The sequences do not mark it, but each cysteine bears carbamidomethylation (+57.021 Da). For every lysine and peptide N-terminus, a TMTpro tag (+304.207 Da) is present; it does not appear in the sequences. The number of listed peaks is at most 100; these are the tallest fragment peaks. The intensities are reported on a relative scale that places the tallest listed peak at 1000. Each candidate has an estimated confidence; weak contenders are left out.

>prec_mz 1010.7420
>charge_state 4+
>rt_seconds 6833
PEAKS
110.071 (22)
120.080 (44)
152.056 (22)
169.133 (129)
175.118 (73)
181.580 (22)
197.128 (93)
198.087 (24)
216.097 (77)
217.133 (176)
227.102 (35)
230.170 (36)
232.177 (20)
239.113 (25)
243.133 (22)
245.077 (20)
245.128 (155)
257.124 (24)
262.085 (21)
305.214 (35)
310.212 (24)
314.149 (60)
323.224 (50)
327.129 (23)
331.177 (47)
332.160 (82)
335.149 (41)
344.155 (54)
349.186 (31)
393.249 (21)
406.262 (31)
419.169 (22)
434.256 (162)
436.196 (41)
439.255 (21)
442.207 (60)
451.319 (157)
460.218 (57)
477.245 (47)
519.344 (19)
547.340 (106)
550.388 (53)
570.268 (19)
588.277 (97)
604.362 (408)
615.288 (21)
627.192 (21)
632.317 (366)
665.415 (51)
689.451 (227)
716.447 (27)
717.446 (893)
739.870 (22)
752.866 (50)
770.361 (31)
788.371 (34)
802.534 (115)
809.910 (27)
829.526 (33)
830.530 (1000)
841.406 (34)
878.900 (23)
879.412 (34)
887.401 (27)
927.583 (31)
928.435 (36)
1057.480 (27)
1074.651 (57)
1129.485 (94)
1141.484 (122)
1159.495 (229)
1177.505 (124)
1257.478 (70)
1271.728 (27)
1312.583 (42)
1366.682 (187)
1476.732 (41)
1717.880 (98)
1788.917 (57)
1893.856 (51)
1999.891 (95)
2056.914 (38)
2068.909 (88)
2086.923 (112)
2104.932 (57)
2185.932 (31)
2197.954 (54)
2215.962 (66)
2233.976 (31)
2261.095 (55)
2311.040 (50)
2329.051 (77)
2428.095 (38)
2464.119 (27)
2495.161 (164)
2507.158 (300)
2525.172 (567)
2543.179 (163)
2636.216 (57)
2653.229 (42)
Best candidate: ELGLLPFSQQPVLESPELTERDPNCSS[Phospho]PVTCR
Match confidence: moderate
Close rivals: ELGLLPFSQQPVLESPELTERDPNCS[Phospho]SPVTCR - very weak
Positional isomers that this scan does not fully resolve.
Protein: Leucine-rich repeats and immunoglobulin-like domains protein 2 (Lrig2, Q52KR2); Residues: 1001-1032; Organism: Mus musculus; Precursor neutral mass: 4038.939 Da
Labelled peaks for the leading candidate: imm(F) 120.080; internal PV-CO 169.133; y1+ 175.118; internal PV 197.128; internal SQ-H2O 198.087; internal SQ 216.097; internal PF-CO 217.133; internal PE 227.102; internal LE 243.133; internal PF 245.128; internal QQ 257.124; internal TC 262.085; whole tag 305.214; internal PVL 310.212; internal PFS-H2O 314.149; internal DPN 327.129; internal PFS 332.160; y2+ 335.149; internal SQQ 344.155; a1+ 406.262; y3-NH3+ 419.169; b1+ 434.256; y3+ 436.196; internal PVLE 439.255; internal PFSQ 460.218; a2+ 519.344; b2+ 547.340; internal PFSQQ 588.277; b3+ 604.362; y5-NH3+ 615.288; y5+ 632.317; a4+ 689.451; b4+ 717.446; y7-H3PO4+ 788.371; a5+ 802.534; b5+ 830.530; y15-H3PO4++ 887.401; b6+ 927.583; b7+ 1074.651; y10-H3PO4+ 1159.495; y10+ 1257.478; b9-H2O+ 1271.728; y17-H3PO4+ 1999.891; y18-H3PO4+ 2086.923; y19-H3PO4+ 2215.962; y20-H3PO4+ 2329.051; y22-H3PO4+ 2525.172; y23-H3PO4+ 2653.229

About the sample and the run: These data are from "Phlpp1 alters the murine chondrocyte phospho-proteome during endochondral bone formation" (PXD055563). The sample was obtained from Mus musculus. Conditions of this sample: material: chondrocytes; extract: phosphopeptide enriched (Fe-NTA); fraction: 03. Digestion was done with trypsin. Instrument of acquisition: Orbitrap Fusion Lumos.